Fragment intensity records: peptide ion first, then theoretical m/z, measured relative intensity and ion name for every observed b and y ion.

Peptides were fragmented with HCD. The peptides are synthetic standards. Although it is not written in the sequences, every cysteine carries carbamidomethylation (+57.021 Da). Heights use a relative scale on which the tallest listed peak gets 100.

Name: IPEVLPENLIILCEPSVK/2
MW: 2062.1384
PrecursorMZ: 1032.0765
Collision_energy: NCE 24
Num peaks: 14
147.113 6 y1
340.187 100 b3
430.266 37 y4
439.255 16 b4
559.309 15 y5
719.339 31 y6
756.411 16 y13²⁺
832.423 40 y7
892.477 9 b8
945.507 46 y8
1058.591 24 y9
1118.646 14 b10
1171.676 9 y10
1231.730 12 b11

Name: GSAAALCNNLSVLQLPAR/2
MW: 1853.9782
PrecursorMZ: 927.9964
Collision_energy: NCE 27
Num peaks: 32
175.119 7 y1
216.098 7 b3
246.156 2 y2
287.135 12 b4
343.209 100 y3
358.172 28 b5
456.293 43 y4
471.256 17 b6
584.352 30 y5
631.287 6 b7
692.872 5 y12²⁺
697.436 47 y6
745.330 1 b8
749.414 4 y13²⁺
784.932 2 y14²⁺
796.504 17 y7
820.451 3 y15²⁺
855.970 1 y16²⁺
859.373 3 b9
883.536 61 y8
972.457 10 b10
996.620 22 y9
1059.489 2 b11
1110.663 18 y10
1158.557 3 b12
1224.706 38 y11
1271.641 3 b13
1384.737 68 y12
1399.700 5 b14
1497.821 28 y13
1512.784 8 b15
1568.858 11 y14

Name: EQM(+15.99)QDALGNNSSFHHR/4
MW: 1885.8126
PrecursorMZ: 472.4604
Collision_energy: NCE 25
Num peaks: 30
175.119 3 y1
225.122 1 y3²⁺
258.108 1 b2
298.656 1 y4²⁺
312.178 6 y2
333.490 1 y8³⁺
342.172 1 y5²⁺
352.497 1 y9³⁺
385.688 3 y6²⁺
390.192 7 y10³⁺
405.144 1 b3
413.871 1 y11³⁺
442.710 7 y7²⁺
449.237 4 y3
499.731 11 y8²⁺
528.242 100 y9²⁺
533.202 1 b4
543.911 1 y14³⁺
584.784 42 y10²⁺
596.305 2 y4
620.302 6 y11²⁺
648.229 11 b5
677.816 1 y12²⁺
683.337 3 y5
719.266 18 b6
770.369 3 y6
832.351 1 b7
884.412 1 y7
889.372 1 b8
1055.477 1 y9

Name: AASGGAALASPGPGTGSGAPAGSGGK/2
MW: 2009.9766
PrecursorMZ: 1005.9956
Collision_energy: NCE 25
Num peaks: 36
147.113 1 y1
204.134 1 y2
261.156 3 y3
344.156 4 b5
348.188 2 y4
405.209 5 y5
415.194 8 b6
476.246 1 y6
486.231 16 b7
573.299 29 y7
599.315 24 b8
627.807 6 y16²⁺
670.352 21 b9
671.323 5 y17²⁺
701.358 5 y9
757.384 28 b10
763.384 1 y19²⁺
788.390 2 y10
798.902 4 y20²⁺
845.411 8 y11
854.437 1 b11
862.932 1 y22²⁺
891.442 2 y23²⁺
911.458 3 b12
934.958 3 y24²⁺
946.459 2 y12
1003.480 1 y13
1100.533 12 y14
1157.555 8 y15
1166.580 2 b15
1254.607 100 y16
1341.639 43 y17
1412.676 27 y18
1438.692 6 b19
1525.760 9 y19
1596.798 4 y20

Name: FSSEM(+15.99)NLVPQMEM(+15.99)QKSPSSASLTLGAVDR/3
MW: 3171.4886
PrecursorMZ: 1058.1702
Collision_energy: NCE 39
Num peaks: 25
175.119 62 y1
235.108 15 b2
290.146 9 y2
322.140 2 b3
389.214 7 y3
451.182 7 b4
460.251 9 y4
517.273 30 y5
598.218 3 b5
630.357 17 y6
637.341 2 y13²⁺
731.405 22 y7
744.904 2 y15²⁺
844.489 10 y8
931.521 19 y9
1002.558 14 y10
1012.493 4 y19²⁺
1089.590 11 y11
1125.049 3 y21²⁺
1176.622 10 y12
1273.675 100 y13
1360.707 68 y14
1488.802 23 y15
1616.860 8 y16
1763.896 2 y17